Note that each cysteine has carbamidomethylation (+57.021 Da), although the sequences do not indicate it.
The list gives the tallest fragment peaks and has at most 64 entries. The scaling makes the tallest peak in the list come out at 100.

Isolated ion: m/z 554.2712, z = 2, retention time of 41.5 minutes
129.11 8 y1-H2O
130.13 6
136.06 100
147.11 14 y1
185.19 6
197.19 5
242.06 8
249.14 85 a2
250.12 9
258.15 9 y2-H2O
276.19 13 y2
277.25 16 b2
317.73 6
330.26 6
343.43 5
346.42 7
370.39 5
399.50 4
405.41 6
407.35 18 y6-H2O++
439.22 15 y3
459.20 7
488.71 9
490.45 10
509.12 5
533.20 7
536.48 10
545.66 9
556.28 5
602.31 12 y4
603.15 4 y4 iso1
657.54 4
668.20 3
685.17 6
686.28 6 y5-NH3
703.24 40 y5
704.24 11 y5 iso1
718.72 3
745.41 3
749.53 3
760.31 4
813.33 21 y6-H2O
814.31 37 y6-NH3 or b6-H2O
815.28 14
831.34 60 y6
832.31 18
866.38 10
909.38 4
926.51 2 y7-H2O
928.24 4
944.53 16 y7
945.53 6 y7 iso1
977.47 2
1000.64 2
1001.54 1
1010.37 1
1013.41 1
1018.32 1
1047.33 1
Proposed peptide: YLQTYYEK
Match confidence: 99%
PTMs: none | Formula: C53H74N10O16 | Theoretical neutral mass: 1106.5284 Da | Cleavages seen: 7 of 7 | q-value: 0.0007

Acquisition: Derived from Danio rerio. Sample details: material: extracellular vesicles. Digestion: trypsin. Mass spectrometer: LTQ Orbitrap. Fragmentation method: HCD. Fragment tolerance: 0.5 m/z.